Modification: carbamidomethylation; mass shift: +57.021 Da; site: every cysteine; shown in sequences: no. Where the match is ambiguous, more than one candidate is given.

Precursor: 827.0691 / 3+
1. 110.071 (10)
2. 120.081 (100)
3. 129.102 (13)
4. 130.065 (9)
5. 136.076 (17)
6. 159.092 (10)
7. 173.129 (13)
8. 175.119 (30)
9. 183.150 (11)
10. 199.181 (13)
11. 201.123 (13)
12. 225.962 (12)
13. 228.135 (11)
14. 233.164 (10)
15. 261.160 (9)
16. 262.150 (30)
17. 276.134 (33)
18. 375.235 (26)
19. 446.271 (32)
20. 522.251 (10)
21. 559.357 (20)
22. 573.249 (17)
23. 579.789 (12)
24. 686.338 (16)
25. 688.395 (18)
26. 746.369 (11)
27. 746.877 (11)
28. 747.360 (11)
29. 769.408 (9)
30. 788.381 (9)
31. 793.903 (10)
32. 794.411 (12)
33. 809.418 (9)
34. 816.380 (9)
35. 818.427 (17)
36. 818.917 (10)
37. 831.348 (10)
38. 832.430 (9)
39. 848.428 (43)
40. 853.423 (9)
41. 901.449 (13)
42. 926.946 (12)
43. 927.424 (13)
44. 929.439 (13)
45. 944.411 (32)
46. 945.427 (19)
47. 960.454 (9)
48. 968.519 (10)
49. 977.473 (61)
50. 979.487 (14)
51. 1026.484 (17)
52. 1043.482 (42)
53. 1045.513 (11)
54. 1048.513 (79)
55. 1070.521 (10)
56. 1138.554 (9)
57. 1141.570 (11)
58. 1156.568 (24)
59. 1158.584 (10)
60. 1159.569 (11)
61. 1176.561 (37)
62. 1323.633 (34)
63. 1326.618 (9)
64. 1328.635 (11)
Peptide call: INCGQIEEVIFQAECELALSR
Conf.: 99%
Modifications: only the fixed ones | Precursor error: -1.1 ppm | Explained intensity: 64% | Bond coverage: 16 of 20 | Measured neutral mass: 2478.185 Da | Stretches of unproven order: I1-N2, C3-Q5
Fragment ions: imm. F 120.081, int. LS-CO 173.129, y1 175.119, int. LS 201.123, b2 228.135, int. IF-CO 233.164, int. IF 261.160, y2 262.150, int. FQ 276.134, y3 375.235, y4 446.271, y5 559.357, b5 573.249, y10-H2O 2+ 579.789, b6 686.338, y6 688.395, y7 848.428, b8 944.411, y8-NH3 960.454, y8 977.473, b9 1043.482, y9 1048.513, b10-H2O 1138.554, b10 1156.568, y10 1176.561, y11 1323.633

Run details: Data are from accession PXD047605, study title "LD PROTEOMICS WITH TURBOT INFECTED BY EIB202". In terms of species, the sample is from Scophthalmus maximus. Sample conditions: material: liver lipid droplets; time: 48 hours post-injection; treatment: PBS injection (control). Digest: trypsin. Recorded with HCD fragmentation (instrument: Q Exactive HF).